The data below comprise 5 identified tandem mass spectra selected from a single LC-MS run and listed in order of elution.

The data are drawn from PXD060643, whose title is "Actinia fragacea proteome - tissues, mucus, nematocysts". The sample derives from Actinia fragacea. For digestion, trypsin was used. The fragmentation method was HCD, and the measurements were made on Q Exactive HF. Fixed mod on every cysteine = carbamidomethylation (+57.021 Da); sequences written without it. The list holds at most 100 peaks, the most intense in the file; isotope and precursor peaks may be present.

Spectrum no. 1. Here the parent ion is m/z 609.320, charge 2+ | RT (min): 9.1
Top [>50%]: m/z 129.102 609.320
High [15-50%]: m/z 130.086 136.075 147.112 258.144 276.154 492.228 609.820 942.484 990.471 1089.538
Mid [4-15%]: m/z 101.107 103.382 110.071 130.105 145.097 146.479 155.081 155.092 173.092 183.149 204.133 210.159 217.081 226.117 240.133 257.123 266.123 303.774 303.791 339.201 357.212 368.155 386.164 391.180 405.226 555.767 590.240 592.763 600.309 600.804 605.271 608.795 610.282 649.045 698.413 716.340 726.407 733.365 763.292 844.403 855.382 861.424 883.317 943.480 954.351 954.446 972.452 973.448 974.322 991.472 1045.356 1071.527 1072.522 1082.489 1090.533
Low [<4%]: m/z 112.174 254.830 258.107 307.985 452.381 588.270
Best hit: KVEQQITDEK, 0.99
Theoretical neutral mass: 1216.6299 Da; Matched intensity: 73%; Cleavages seen: 8 of 9; Neutral mass: 1216.625 Da; Residues the ladder does not order: Q5-I6
What each peak is: a1 (101.107) | y1-18 (129.102) | y1-17 (130.086) | y1-18 13C (130.105) | y1 (147.112) | b2-18 (210.159) | int TD (217.081) | int QQ (257.123) | int EQ (258.107) | y2-18 (258.144) | y2 (276.154) | b3-18 (339.201) | b3 (357.212) | int EQQ-18 (368.155) | int EQQ (386.164) | y3 (391.180) | b7-18(2+) (405.226) | y4 (492.228) | precursor-18(2+) (600.309) | precursor-17(2+) (600.804) | precursor(2+) (609.320) | precursor(2+) 13C (609.820) | a6 (698.413) | y6-17 (716.340) | b6 (726.407) | y6 (733.365) | y7-17 (844.403) | y7 (861.424) | b8 (942.484) | b8 13C (943.480) | y8-18 (972.452) | y8-18 13C (973.448) | y8 (990.471) | y8 13C (991.472) | b9 (1071.527) | b9 13C (1072.522) | y9 (1089.538) | y9 13C (1090.533)

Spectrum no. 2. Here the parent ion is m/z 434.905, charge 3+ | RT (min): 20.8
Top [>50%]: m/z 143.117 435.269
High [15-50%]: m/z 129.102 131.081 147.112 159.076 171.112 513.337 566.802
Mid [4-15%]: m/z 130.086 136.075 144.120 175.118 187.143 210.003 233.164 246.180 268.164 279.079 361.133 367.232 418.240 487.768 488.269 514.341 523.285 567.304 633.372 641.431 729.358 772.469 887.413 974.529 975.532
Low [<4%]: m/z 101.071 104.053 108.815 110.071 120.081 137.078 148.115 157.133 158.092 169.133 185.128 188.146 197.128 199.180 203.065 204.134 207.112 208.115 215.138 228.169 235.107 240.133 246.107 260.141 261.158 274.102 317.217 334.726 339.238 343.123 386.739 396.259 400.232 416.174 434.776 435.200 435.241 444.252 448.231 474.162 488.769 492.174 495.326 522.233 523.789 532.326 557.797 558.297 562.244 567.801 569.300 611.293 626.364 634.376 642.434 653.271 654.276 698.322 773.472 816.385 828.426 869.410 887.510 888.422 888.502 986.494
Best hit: AVSASDMKPVAVK, 0.99
Theoretical neutral mass: 1301.7013 Da; Matched intensity: 58%; Cleavages seen: 10 of 12; Neutral mass: 1301.693 Da; Residues the ladder does not order: A1-V2, P9-V10
What each peak is: immonium M (104.053) | y1-18 (129.102) | y1-17 (130.086) | int SA-28 (131.081) | a2 (143.117) | a2 13C (144.120) | y1 (147.112) | y1 13C (148.115) | int SA (159.076) | int PV-28 (169.133) | b2 (171.112) | int PV (197.128) | int SD (203.065) | y2-18 (228.169) | b3-18 (240.133) | int SAS (246.107) | y2 (246.180) | int MK (260.141) | int PVA (268.164) | int ASD (274.102) | y3 (317.217) | int SASD (361.133) | int PVAV (367.232) | y7(2+) (386.739) | int KPVA (396.259) | y8(2+) (444.252) | y9(2+) (487.768) | y9(2+) 13C (488.269) | y9(2+) 13C2 (488.769) | y5 (513.337) | y5 13C (514.341) | y10(2+) (523.285) | y10(2+) 13C (523.789) | y11-18(2+) (557.797) | y11-18(2+) 13C (558.297) | y11(2+) (566.802) | y11(2+) 13C (567.304) | y11(2+) 13C2 (567.801) | y6 (641.431) | y6 13C (642.434) | y7 (772.469) | y7 13C (773.472) | b9-18 (869.410) | y9 (974.529) | y9 13C (975.532) | b10 (986.494)

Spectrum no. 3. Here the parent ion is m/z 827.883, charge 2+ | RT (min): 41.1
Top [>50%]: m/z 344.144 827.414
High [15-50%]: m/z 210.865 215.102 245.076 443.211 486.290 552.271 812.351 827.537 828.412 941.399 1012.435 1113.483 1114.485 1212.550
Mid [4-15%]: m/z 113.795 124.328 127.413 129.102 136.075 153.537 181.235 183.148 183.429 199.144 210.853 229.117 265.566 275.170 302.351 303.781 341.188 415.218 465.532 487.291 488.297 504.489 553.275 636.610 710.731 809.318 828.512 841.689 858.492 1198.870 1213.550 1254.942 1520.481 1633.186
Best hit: VDEVVTAEMENYQK, 0.99
Theoretical neutral mass: 1653.7556 Da; Matched intensity: 47%; Cleavages seen: 9 of 13; Neutral mass: 1653.751 Da; Residues the ladder does not order: V1-D2, M9-E10, N11-Y12, Q13-K14
What each peak is: y1-18 (129.102) | immonium Y (136.075) | int VV (199.144) | b2 (215.102) | int EV (229.117) | int DE (245.076) | y2 (275.170) | b3 (344.144) | a4 (415.218) | b4 (443.211) | y4 (552.271) | y4 13C (553.275) | y6 (812.351) | y7 (941.399) | y8 (1012.435) | y9 (1113.483) | y9 13C (1114.485) | y10 (1212.550) | y10 13C (1213.550)

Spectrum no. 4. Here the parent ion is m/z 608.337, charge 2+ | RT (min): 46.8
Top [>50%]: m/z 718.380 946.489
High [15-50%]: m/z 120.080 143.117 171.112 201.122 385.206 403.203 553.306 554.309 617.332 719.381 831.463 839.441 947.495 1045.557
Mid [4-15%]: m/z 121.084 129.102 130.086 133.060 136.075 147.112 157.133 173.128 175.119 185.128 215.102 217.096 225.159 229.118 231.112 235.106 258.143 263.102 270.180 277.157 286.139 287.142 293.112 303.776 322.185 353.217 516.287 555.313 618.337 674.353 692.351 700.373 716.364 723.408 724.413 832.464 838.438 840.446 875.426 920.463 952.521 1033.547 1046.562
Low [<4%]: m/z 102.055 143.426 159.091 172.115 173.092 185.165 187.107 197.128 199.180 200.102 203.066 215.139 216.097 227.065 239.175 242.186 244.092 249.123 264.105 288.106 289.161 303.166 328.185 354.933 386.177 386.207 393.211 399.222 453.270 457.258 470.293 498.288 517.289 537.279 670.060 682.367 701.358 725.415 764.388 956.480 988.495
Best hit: GLVDITTLNNR, 0.99
Theoretical neutral mass: 1214.6619 Da; Matched intensity: 56%; Cleavages seen: 9 of 10; Neutral mass: 1214.659 Da; Residues the ladder does not order: G1-L2
What each peak is: a2 (143.117) | b2 (171.112) | b2 13C (172.115) | y1 (175.119) | int VD-28 (187.107) | int IT-18 (197.128) | int DI-28 (201.122) | int VD (215.102) | int IT (215.139) | int DI (229.118) | a3 (242.186) | b3 (270.180) | y2 (289.161) | int LVD (328.185) | b4 (385.206) | y3-17 (386.177) | b4 13C (386.207) | y3 (403.203) | a5 (470.293) | b5 (498.288) | y4 (516.287) | y4 13C (517.289) | y5 (617.332) | y5 13C (618.337) | b7-18 (682.367) | y6-18 (700.373) | y6-17 (701.358) | y6 (718.380) | y6 13C (719.381) | y7 (831.463) | y7 13C (832.464) | y8 (946.489) | y8 13C (947.495) | y9 (1045.557) | y9 13C (1046.562)

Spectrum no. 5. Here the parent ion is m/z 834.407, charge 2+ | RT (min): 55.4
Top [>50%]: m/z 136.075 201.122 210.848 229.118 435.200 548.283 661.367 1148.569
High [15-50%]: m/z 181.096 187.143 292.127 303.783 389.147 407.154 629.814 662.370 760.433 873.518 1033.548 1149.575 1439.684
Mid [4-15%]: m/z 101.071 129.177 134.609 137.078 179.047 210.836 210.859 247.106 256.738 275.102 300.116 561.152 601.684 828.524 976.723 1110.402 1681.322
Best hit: VEYQDCLVLLCQK, 0.99
Theoretical neutral mass: 1666.8059 Da; Matched intensity: 74%; Cleavages seen: 8 of 12; Neutral mass: 1666.799 Da; Residues the ladder does not order: V1-E2, Y3-Q4, C11-K13
What each peak is: immonium Q (101.071) | immonium Y (136.075) | immonium Y 13C (137.078) | a2 (201.122) | b2 (229.118) | int YQ (292.127) | int DCL (389.147) | int YQD (407.154) | y3 (435.200) | y4 (548.283) | y10-18(2+) (629.814) | y5 (661.367) | y5 13C (662.370) | y6 (760.433) | y7 (873.518) | y8 (1033.548) | y9 (1148.569) | y9 13C (1149.575) | y11 (1439.684)